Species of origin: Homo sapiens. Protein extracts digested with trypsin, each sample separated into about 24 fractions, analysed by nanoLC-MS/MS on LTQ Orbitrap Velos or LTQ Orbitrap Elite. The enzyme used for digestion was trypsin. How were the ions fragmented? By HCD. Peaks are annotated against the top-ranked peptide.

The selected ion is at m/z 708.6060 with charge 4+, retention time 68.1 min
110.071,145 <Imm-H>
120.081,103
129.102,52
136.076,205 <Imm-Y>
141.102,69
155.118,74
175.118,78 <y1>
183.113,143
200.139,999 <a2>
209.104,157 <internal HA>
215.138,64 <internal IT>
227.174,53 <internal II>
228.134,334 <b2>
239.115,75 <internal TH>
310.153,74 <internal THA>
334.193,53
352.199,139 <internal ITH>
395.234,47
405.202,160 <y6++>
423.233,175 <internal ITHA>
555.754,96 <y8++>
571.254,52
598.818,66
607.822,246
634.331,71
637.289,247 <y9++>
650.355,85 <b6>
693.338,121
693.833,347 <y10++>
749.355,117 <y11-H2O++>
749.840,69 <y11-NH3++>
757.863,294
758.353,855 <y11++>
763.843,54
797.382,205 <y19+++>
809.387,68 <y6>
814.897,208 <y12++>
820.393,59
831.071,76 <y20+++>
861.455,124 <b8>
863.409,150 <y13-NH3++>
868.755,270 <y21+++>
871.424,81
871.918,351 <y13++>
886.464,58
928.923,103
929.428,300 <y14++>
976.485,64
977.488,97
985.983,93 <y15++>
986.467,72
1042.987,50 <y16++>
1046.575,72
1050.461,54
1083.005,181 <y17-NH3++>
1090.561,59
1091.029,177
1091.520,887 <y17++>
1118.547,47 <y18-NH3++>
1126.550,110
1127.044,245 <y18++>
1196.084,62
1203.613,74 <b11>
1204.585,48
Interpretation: NIITHAPNLDNIELYWN[Deamidated]SYNNRR (85%); alternatively NIITHAPNLDNIELYWNSYN[Deamidated]NRR (5%); alternatively NIITHAPNLDNIELYWNSYNN[Deamidated]RR (5%)
These differ only in where the modification sits.
Molecular formula: C125H187N37O39
Share of listed intensity explained: 75%
Bond coverage: 16 of 22
Precursor neutral mass: 2830.395 Da
Order taken from the database: N1-I2, W16-N17, S18-R22